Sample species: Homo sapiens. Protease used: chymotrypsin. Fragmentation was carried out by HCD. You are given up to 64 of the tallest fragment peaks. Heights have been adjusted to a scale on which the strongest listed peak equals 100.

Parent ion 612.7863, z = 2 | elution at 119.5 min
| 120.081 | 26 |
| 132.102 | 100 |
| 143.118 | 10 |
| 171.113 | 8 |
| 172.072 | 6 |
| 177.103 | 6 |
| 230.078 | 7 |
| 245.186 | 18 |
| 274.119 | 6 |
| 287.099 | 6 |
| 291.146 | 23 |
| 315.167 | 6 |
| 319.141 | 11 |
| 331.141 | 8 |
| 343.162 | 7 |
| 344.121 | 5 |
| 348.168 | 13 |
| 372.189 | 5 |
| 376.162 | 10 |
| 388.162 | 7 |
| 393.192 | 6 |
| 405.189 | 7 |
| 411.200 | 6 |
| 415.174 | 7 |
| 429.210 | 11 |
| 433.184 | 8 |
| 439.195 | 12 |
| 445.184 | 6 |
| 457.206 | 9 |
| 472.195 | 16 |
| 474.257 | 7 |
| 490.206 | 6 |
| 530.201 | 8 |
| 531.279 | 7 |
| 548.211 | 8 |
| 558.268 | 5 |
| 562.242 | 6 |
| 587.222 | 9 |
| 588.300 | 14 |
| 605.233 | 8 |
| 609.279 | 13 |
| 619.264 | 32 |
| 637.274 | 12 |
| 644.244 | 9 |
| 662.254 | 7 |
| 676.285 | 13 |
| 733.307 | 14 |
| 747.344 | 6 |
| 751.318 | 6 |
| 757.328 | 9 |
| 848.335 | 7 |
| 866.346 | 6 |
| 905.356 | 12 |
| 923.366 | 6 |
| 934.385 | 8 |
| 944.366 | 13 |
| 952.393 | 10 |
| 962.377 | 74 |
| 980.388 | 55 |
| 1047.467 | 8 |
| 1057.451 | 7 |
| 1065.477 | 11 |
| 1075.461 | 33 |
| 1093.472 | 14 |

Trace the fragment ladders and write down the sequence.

In neutral form, the 2+ precursor at m/z 612.7863 has a mass of 1223.558 Da.

y series, reading in from the C-terminus, initial value water plus a proton (19.018):
y1 132.102: +113.084 = L/I
y2 245.186: +113.084 = L/I
y(n) 474.257: +229.071 = perhaps D + N (order unknown)
y(n) 531.279: +57.022 = G
y(n) 588.300: +57.021 = G
Subtracting the last y ion from MH+: 636.27 = a gap of unknown composition

b ladder from the N-terminus, baseline proton = 1.007:
b(n) 172.072: +171.065 = perhaps G + N (order unknown)
b(n) 319.141: +147.069 = F
b(n) 376.162: +57.021 = G
b(n) 433.184: +57.022 = G
b(n) 490.206: +57.022 = G
b(n) 637.274: +147.068 = F
b(n) 751.318: +114.044 = possibly N, or G + G
b(n) 866.346: +115.028 = D
b(n) 923.366: +57.020 = G
b(n) 980.388: +57.022 = G
b(n) 1093.472: +113.084 = L/I
From: last b ion; to: whole peptide (MH+ - H2O); difference: 113.08 = L/I

Partial sequence: <gap 171.065>FGGGFGGDGGLL. Each L may be isoleucine.

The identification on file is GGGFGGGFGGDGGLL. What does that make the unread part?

The gap of 171.065 is GGG, calculated 171.064.
The whole peptide comes to 1223.557 Da, against 1223.558 measured.

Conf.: 99%
Annotated peaks:
m/z 132.10: y1 +L
m/z 245.19: y2 +L
m/z 474.26: y5 +DGG
m/z 531.28: y6 +G
m/z 588.30: y7 +G
m/z 172.07: b3 +GGG
m/z 319.14: b4 +F
m/z 376.16: b5 +G
m/z 433.18: b6 +G
m/z 490.21: b7 +G
m/z 637.27: b8 +F
m/z 751.32: b10 +GG
m/z 866.35: b11 +D
m/z 923.37: b12 +G
m/z 980.39: b13 +G
m/z 1093.47: b14 +L
m/z 415.17: b6-H2O
m/z 472.20: b7-H2O
m/z 619.26: b8-H2O
m/z 676.29: b9-H2O
m/z 733.31: b10-H2O
m/z 848.34: b11-H2O
m/z 905.36: b12-H2O
m/z 962.38: b13-H2O
m/z 1075.46: b14-H2O
m/z 291.15: a4
m/z 348.17: a5
m/z 405.19: a6
m/z 609.28: a8
m/z 952.39: a13
m/z 1065.48: a14
m/z 143.12: internal GL-CO
m/z 171.11: internal GL
m/z 230.08: internal GGD
m/z 287.10: internal GGDG
m/z 343.16: internal DGGL
m/z 120.08: imm(F)